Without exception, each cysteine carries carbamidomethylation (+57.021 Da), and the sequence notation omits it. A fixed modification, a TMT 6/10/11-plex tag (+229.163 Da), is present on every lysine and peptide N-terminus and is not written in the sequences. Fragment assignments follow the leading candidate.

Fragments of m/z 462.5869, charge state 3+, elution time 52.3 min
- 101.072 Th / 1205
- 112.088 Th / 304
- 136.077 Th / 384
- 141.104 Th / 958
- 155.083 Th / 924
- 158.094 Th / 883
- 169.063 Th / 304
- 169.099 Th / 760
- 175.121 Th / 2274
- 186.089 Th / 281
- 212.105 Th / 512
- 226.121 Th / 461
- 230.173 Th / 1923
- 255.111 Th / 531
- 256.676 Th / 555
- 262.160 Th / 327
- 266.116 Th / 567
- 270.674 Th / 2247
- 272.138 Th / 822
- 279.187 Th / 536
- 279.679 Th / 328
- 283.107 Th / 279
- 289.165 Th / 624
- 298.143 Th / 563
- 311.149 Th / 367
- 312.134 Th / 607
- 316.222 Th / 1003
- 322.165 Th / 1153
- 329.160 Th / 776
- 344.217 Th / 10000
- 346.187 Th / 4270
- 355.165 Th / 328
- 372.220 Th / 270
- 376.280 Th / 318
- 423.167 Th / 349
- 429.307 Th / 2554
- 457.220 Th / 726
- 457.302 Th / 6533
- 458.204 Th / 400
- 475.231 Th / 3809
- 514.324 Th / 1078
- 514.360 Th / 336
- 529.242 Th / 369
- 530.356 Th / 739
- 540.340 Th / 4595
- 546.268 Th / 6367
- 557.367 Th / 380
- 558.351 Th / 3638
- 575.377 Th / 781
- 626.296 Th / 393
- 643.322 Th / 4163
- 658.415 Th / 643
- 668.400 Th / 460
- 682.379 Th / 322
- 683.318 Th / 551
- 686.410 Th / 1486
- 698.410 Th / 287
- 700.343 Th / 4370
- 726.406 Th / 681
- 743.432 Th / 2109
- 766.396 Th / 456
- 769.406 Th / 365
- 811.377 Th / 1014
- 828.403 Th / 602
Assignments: y(1) +R (175.121), y(2) +N (289.165), y(3) +G (346.187), y(4) +E (475.231), y(5) +A (546.268), y(6) +P (643.322), y(6)++ (322.165), y(7) +G (700.343), y(8) +Q (828.403), b(1) +N (344.217), b(2) +L (457.302), b(3) +T (558.351), b(4) +Q (686.410), b(5) +G (743.432), y(1)-NH3 (158.094), y(2)-NH3 (272.138), y(3)-NH3 (329.160), y(4)-H2O (457.220), y(4)-NH3 (458.204), y(5)-NH3 (529.242), y(6)-NH3 (626.296), y(7)-NH3 (683.318), y(8)-NH3 (811.377), b(3)-H2O (540.340), b(4)-H2O (668.400), b(5)-NH3 (726.406), a(1) (316.222), a(2) (429.307), a(3) (530.356), a(4) (658.415), int PA-CO (141.104), int GP (155.083), int PA (169.099), int QG (186.089), int GPA (226.121), int PAE (298.143), int GPAE (355.165), Q immonium (101.072), R-NH3 immonium (112.088), intact tag (230.173)
Best hit: NLTQGPAEGNR
Reliability: 99%
Other candidates: none
Modified residues: only the fixed ones
Calculated monoisotopic mass: 1384.7262 Da
Error: +9.1 ppm
Share of listed intensity explained: 86%
Protein: Translation initiation factor IF-2 (infB, Q24UI6)
Location: 72-82
Organism: Desulfitobacterium hafniense
Measured neutral mass: 1384.739 Da
Stretches of unproven order: none

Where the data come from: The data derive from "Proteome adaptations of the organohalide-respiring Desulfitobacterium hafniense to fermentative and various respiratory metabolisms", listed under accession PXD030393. The biological material was derived from Desulfitobacterium hafniense DCB-2. The protease used was trypsin. Instrument and fragmentation method: Orbitrap Fusion Lumos, HCD.